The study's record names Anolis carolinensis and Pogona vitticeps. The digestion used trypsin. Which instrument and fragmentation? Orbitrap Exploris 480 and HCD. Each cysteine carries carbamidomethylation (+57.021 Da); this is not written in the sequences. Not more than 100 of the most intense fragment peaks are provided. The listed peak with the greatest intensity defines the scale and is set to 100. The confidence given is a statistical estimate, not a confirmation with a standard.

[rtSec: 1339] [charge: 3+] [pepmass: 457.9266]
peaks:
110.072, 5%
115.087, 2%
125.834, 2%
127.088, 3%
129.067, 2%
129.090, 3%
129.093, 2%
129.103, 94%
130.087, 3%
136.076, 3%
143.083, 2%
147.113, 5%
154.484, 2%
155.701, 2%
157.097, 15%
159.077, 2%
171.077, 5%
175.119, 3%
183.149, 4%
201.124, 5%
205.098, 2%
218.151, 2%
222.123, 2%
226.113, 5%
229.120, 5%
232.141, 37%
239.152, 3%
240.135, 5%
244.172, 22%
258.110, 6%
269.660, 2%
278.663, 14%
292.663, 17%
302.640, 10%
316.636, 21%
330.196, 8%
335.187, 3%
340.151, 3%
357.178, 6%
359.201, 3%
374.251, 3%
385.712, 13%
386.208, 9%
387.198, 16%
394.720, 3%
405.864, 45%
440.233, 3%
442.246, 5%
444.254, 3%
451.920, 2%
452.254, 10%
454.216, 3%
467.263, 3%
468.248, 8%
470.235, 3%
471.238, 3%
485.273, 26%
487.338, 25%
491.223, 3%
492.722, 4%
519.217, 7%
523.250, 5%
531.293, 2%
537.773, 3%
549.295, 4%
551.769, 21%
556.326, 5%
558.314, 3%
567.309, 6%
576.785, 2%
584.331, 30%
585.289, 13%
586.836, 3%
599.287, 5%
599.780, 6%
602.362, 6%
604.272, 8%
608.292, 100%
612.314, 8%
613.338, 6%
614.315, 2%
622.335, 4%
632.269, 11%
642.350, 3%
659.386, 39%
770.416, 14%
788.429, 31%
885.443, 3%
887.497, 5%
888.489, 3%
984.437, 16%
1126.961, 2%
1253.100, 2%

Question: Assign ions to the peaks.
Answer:
129.103 y1-H2O
130.087 y1-NH3
147.113 y1
201.124 y2-NH3
218.151 y2
239.152 b2-H2O
240.135 b2-NH3
244.172 y4²⁺
330.196 y6²⁺
357.178 internal QEV
374.251 y3
385.712 b7²⁺
386.208 b3
394.720 y7²⁺
442.246 internal GDLR
444.254 y8²⁺
451.920 precursor-H2O³⁺
452.254 precursor-NH3³⁺
467.263 b4-H2O
468.248 b4-NH3
485.273 b4
487.338 y4
549.295 y10-H2O²⁺
558.314 y10²⁺
567.309 b5-NH3
584.331 b5
602.362 y5
613.338 b11²⁺
622.335 y11²⁺
642.350 y6-NH3
659.386 y6
770.416 b7
788.429 y7
885.443 b8
887.497 y8

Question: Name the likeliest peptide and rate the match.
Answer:
  KQEVVEGDLRAK	firm, 99%

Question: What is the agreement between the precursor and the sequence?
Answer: By calculation the m/z is 457.9245, which means an error of +4.5 ppm.

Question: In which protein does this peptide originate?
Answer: Titin (TTN, A0ABM5EUM0, Pogona vitticeps), residues 9741 to 9752.

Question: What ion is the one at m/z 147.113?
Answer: Ion: y1. m/z: 147.113. Corresponds to the last residue (K), charge 1+.

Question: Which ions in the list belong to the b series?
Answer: b3, b4, b5, b7, b8 and b11.